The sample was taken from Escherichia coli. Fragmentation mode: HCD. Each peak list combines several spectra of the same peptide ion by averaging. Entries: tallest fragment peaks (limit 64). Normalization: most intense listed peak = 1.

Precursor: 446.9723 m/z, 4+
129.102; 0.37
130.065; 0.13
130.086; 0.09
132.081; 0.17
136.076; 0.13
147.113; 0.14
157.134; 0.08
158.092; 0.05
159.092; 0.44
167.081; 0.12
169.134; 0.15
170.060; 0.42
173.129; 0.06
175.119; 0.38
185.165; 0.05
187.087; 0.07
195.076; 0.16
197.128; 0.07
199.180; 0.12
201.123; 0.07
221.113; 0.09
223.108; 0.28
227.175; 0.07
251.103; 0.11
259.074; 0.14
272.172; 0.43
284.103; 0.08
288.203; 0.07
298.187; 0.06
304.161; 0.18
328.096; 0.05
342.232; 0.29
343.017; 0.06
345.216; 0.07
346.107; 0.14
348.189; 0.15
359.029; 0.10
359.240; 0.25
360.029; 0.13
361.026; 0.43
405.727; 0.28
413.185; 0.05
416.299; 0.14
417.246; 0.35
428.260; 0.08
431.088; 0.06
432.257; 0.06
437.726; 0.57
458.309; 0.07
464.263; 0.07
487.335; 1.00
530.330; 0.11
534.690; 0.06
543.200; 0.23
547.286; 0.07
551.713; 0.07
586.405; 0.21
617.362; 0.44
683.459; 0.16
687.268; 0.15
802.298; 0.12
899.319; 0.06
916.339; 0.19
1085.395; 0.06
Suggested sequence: WNN[Deamidated]NRN[Deamidated]GEDPVAIRK
Probability: 35%
Other candidates: WNNN[Deamidated]RN[Deamidated]GEDPVAIRK, probability 30%; WN[Deamidated]NNRN[Deamidated]GEDPVAIRK, probability 10%; WNN[Deamidated]N[Deamidated]RNGEDPVAIRK, probability 5%
The fragments leave the site open.
From protein: Succinate dehydrogenase flavoprotein subunit (sdhA, P0AC41)
Residues: 447-461
Assignments for the leading candidate: 129.102 = y1-18, 130.086 = y1-17, 147.113 = y1, 159.092 = immonium W, 284.103 = b2-17, 342.232 = y6^2, 416.299 = y3, 464.263 = y8^2, 487.335 = y4, 543.200 = b9-17^2, 551.713 = b9^2, 586.405 = y5, 683.459 = y6, 1085.395 = b9-17